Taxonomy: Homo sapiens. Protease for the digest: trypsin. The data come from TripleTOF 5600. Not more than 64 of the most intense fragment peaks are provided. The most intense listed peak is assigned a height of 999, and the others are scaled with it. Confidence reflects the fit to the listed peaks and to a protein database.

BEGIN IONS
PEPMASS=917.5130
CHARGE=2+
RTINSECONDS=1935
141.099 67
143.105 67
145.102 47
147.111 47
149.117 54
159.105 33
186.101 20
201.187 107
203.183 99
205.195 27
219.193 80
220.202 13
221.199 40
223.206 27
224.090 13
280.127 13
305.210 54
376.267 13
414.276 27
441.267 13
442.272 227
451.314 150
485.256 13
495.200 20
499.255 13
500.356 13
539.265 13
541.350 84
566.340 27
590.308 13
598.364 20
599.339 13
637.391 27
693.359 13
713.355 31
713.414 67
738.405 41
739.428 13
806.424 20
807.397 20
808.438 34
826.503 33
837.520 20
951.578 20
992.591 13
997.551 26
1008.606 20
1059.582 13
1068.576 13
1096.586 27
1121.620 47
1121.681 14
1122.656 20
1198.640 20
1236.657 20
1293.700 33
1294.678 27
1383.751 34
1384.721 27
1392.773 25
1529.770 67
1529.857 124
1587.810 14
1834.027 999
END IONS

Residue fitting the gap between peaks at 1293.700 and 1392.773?
Here the gap is 99.073, a match for valine (V) with its residue mass of 99.068.

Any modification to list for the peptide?
Yes, the peptide has an iTRAQ 8-plex tag on the N-terminus and an iTRAQ 8-plex tag on K12.

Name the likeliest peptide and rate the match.
[iTRAQ8plex]-HVGDLGNVTADK[iTRAQ8plex] (confident)

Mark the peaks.
414.276 a1
442.272 b1
451.314 y1
541.350 b2
566.340 y2
598.364 b3
599.339 b9²⁺
637.391 y3
997.551 b7
1096.586 b8
1236.657 y9
1293.700 y10
1392.773 y11
1834.027 prec

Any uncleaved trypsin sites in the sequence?
Zero.

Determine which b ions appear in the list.
b1, b2, b3, b7, b8 and b9.